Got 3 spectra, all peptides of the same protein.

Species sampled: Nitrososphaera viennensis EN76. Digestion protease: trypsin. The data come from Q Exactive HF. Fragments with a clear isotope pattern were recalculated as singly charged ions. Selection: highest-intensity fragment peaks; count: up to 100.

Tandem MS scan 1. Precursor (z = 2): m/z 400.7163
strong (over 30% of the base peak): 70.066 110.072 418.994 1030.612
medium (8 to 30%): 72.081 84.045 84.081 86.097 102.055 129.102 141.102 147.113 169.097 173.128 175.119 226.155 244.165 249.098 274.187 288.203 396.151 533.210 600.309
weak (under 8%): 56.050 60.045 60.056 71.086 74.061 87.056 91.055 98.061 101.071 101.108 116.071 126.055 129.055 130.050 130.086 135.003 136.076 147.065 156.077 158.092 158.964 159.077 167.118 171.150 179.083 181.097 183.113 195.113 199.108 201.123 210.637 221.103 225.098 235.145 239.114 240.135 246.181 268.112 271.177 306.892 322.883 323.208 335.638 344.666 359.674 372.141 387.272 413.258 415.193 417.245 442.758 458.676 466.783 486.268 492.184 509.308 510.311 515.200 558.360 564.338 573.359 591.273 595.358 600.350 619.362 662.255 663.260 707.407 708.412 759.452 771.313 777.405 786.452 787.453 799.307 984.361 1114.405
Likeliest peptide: TVNPDVR
Assignment confidence: 95%
Assignments: 70.066 P immonium; 72.081 V immonium; 74.061 a1; 87.056 N immonium; 158.092 y1-NH3; 173.128 a2; 175.119 y1; 183.113 b2-H2O; 201.123 b2; 274.187 y2; 486.268 y4; 600.309 y5

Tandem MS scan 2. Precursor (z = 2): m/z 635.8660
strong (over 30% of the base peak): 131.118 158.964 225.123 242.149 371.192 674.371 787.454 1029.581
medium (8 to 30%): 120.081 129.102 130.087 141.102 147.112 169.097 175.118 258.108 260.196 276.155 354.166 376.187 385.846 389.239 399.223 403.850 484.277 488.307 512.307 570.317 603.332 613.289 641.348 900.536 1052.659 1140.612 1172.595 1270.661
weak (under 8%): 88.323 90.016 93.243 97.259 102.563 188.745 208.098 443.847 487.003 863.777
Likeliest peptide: LQELLADVLEK
Assignment confidence: 99%
Assignments: 129.102 y1-H2O; 130.087 y1-NH3; 147.112 y1; 225.123 b2-NH3; 242.149 b2; 258.108 int(QE); 276.155 y2; 354.166 b3-NH3; 371.192 b3; 389.239 y3; 399.223 int(LADV); 484.277 b4; 488.307 y4; 570.317 y10-H2O(2+); 603.332 y5; 674.371 y6; 787.454 y7; 900.536 y8; 1029.581 y9; 1140.612 y10-NH3

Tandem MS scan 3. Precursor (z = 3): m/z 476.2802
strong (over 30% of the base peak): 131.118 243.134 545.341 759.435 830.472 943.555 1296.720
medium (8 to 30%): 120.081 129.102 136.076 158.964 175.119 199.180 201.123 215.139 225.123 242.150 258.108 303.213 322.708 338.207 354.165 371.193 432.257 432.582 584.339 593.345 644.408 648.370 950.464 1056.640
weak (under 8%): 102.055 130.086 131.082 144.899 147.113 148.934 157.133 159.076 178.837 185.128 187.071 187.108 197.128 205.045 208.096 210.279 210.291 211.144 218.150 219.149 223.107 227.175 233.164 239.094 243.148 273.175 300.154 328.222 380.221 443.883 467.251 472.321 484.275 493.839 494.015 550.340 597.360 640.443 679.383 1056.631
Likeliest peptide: LQELLADVLEKR
Assignment confidence: 99%
Assignments: 102.055 E immonium; 157.133 int(LA-CO); 159.076 int(AD-CO); 175.119 y1; 185.128 int(LA); 187.071 int(AD); 199.180 int(LL-CO); 215.139 int(EL-CO); 225.123 b2-NH3; 227.175 int(LL); 242.150 b2; 243.134 int(EL); 258.108 int(QE); 273.175 y4(2+); 300.154 int(LAD); 303.213 y2; 322.708 y5(2+); 354.165 b3-NH3; 371.193 b3; 380.221 y6(2+); 432.257 y3; 467.251 b4-NH3; 484.275 b4; 545.341 y4; 584.339 y10-H2O(2+); 593.345 y10(2+); 597.360 b5; 644.408 y5; 648.370 y11-H2O(2+); 759.435 y6; 830.472 y7; 943.555 y8; 1056.640 y9; 1296.720 y11-NH3

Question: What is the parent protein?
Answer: Bmp family protein (NVIE_007390, A0A060HE73).

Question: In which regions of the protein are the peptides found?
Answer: TVNPDVR (196-202), LQELLADVLEK (335-345), LQELLADVLEKR (335-346).

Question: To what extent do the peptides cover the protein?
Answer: They cover 19 of 363 residues (5%).